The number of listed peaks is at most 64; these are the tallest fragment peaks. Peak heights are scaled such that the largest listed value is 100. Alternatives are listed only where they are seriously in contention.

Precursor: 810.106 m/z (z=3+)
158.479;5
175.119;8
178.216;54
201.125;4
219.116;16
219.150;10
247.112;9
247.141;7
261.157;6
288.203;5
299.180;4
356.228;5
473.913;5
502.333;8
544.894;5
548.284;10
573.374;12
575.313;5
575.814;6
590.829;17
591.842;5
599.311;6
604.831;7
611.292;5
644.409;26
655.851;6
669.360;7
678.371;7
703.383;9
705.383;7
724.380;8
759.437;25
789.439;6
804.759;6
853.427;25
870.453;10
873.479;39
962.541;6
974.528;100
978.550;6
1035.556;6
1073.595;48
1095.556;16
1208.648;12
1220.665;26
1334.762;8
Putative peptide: M(ox)VINHLEK(gg)LFVTNDAATILR - 99%
Elemental formula: C107H178N30O32S; Calculated monoisotopic mass: 2427.2944 Da; Share of listed intensity explained: 67%; Protein match: T-complex protein 1 subunit theta (CCT8, P50990); Measured neutral mass: 2427.296 Da
What each peak is: 974.528 -> y9, 1073.595 -> y10, 873.479 -> y8, 1220.665 -> y11, 644.409 -> y6, 759.437 -> y7, 853.427 -> b7, 219.116 -> a2, 1095.556 -> b8, 573.374 -> y5, 1208.648 -> b9, 548.284 -> b8^2+, 247.112 -> b2, 175.119 -> y1, 724.380 -> b6, 502.333 -> y4, 604.831 -> b9^2+, 669.360 -> b10-H2O^2+, 288.203 -> y2, 356.228 -> int(K(gg)L), 611.292 -> b5, 201.125 -> int(VT)

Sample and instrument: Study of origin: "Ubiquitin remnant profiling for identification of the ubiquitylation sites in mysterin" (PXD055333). The biological material was derived from Homo sapiens. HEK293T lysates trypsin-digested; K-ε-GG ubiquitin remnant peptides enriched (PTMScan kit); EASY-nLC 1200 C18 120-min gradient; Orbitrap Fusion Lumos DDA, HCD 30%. The sample: strain: HEK293T; material: cells; genotype: mysterin RZ finger mutant (H4509A) overexpression; extract: K-ε-GG ubiquitin remnant peptide enrichment. The proteins underwent trypsin digestion. Recorded with HCD fragmentation (instrument: Orbitrap Fusion Lumos).